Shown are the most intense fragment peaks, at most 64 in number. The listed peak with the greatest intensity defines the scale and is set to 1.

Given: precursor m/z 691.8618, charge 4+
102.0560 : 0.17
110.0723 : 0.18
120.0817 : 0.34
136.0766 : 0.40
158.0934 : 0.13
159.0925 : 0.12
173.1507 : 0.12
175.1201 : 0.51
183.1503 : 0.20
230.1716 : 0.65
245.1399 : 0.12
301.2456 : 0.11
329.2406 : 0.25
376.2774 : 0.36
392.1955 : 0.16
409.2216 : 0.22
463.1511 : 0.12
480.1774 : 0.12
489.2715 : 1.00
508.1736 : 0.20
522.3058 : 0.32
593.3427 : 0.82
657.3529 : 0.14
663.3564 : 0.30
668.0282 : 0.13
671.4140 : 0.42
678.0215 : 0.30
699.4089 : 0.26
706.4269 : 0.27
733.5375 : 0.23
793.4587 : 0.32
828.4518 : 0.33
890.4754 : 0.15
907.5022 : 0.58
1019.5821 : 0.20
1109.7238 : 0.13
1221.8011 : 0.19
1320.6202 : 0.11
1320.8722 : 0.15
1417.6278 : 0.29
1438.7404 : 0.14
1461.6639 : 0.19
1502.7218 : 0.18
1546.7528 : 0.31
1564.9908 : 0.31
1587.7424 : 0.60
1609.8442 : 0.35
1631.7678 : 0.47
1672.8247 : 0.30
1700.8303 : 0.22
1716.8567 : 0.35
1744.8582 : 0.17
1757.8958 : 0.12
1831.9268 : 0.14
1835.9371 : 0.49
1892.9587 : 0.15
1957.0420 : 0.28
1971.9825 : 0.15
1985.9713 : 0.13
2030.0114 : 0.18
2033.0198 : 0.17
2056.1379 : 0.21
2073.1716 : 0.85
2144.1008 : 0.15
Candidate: (tmt)-VC(cam)PIETPEGPNIGLINSLALYAR plus a calcium ion in place of two protons (+37.947 Da), site not determined
Estimated probability: 90%
Protein: DNA-directed RNA polymerase subunit beta (rpoB, Q0K606)
Protein positions: 562-584
Taxon: Cupriavidus necator
Neutral mass: 2763.418 Da
Interpreted peaks:
102.0560 : 0.17 Imm-E
110.0723 : 0.18 unknown
120.0817 : 0.34 unknown
136.0766 : 0.40 Imm-Y
158.0934 : 0.13 y1-NH3
159.0925 : 0.12 unknown
173.1507 : 0.12 unknown
175.1201 : 0.51 y1
183.1503 : 0.20 unknown
230.1716 : 0.65 intact tag
245.1399 : 0.12 unknown
301.2456 : 0.11 a1
329.2406 : 0.25 b1
376.2774 : 0.36 unknown
392.1955 : 0.16 y3-NH3
409.2216 : 0.22 y3
463.1511 : 0.12 unknown
480.1774 : 0.12 unknown
489.2715 : 1.00 b2
508.1736 : 0.20 unknown
522.3058 : 0.32 y4
593.3427 : 0.82 y5
657.3529 : 0.14 unknown
663.3564 : 0.30 unknown
668.0282 : 0.13 unknown
671.4140 : 0.42 a4
678.0215 : 0.30 unknown
699.4089 : 0.26 b4
706.4269 : 0.27 y6
733.5375 : 0.23 unknown
793.4587 : 0.32 y7
828.4518 : 0.33 b5
890.4754 : 0.15 y8-NH3
907.5022 : 0.58 y8
1019.5821 : 0.20 unknown
1109.7238 : 0.13 unknown
1221.8011 : 0.19 unknown
1320.6202 : 0.11 unknown
1320.8722 : 0.15 unknown
1417.6278 : 0.29 unknown
1438.7404 : 0.14 unknown
1461.6639 : 0.19 b11
1502.7218 : 0.18 unknown
1546.7528 : 0.31 unknown
1564.9908 : 0.31 unknown
1587.7424 : 0.60 unknown
1609.8442 : 0.35 unknown
1631.7678 : 0.47 b13
1672.8247 : 0.30 unknown
1700.8303 : 0.22 unknown
1716.8567 : 0.35 a14
1744.8582 : 0.17 b14
1757.8958 : 0.12 unknown
1831.9268 : 0.14 unknown
1835.9371 : 0.49 y17
1892.9587 : 0.15 unknown
1957.0420 : 0.28 unknown
1971.9825 : 0.15 b16
1985.9713 : 0.13 unknown
2030.0114 : 0.18 unknown
2033.0198 : 0.17 unknown
2056.1379 : 0.21 unknown
2073.1716 : 0.85 unknown
2144.1008 : 0.15 unknown

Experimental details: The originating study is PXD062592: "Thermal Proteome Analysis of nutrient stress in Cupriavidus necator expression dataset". The origin of the sample is Cupriavidus necator H16. Enzyme: trypsin. Spectra were acquired on Q Exactive. Charge deconvolution was applied to those fragments whose charge was readable.